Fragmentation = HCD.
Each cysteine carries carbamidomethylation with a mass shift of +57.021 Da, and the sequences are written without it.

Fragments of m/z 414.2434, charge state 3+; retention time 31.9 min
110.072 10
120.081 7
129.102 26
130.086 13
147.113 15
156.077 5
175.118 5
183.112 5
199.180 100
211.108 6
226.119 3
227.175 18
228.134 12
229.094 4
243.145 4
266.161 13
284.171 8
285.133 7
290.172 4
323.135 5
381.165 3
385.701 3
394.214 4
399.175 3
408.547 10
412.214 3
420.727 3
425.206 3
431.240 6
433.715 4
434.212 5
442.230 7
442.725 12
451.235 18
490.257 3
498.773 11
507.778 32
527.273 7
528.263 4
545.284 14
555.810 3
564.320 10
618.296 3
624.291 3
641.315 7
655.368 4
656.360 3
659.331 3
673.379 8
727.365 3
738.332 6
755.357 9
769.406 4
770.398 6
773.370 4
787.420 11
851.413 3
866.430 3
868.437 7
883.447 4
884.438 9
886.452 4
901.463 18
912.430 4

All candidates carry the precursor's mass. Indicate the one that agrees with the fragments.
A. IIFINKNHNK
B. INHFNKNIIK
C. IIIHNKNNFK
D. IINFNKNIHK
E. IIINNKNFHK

IIINNKNFHK (E). The number of matched b and y ions is 4 for A, 4 for B, 6 for C, 5 for D and 12 for E.

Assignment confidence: high, 99%
Peak identities: 110.072 immonium H | 120.081 immonium F | 129.102 y1-H2O | 130.086 y1-NH3 | 147.113 y1 | 199.180 a2 | 227.175 b2 | 228.134 int IN | 229.094 int NN | 243.145 int NK | 266.161 y2-H2O | 284.171 y2 | 285.133 int FH | 385.701 y6-NH3 2+ | 394.214 y6 2+ | 399.175 int NFH | 431.240 y3 | 442.725 y7-NH3 2+ | 451.235 y7 2+ | 507.778 y8 2+ | 527.273 y4-H2O | 545.284 y4 | 555.810 y9-NH3 2+ | 564.320 y9 2+ | 673.379 y5 | 770.398 y6-NH3 | 787.420 y6 | 884.438 y7-NH3 | 901.463 y7